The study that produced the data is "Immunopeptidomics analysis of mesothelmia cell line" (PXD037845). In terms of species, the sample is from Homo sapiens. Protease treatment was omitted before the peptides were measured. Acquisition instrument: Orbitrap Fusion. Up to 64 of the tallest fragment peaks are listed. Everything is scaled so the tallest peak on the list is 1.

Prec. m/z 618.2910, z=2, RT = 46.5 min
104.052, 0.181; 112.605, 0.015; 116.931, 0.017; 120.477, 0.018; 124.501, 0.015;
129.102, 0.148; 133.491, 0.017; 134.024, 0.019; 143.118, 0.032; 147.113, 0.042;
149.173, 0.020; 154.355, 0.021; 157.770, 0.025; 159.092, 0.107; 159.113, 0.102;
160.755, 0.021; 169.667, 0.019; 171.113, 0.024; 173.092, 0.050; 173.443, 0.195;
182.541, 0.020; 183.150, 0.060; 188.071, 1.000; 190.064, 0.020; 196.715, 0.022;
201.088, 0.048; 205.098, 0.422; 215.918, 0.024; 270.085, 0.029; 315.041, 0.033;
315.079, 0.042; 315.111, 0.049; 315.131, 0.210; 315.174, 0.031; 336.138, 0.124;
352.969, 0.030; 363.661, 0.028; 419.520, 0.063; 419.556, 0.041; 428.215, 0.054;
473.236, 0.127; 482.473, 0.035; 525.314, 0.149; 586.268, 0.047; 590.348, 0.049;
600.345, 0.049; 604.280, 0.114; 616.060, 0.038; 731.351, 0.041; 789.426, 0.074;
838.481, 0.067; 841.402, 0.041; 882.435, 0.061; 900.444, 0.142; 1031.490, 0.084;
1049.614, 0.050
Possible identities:
#1 AENLKGESAMW (confidence 99%)
Modified residues: none; Molecular formula: C53H82N14O18S; Calculated monoisotopic mass: 1234.5652 Da; Share of listed intensity explained: 32%; Protein's organism: Homo sapiens; Residues whose order the peaks leave open: A1-E2, K5-A9
Peak annotations:
104.052 imm. M
159.092 imm. W
173.092 a2
201.088 b2
205.098 y1
315.131 b3
336.138 y2
428.215 b4
882.435 b9-H2O
900.444 b9
1031.490 b10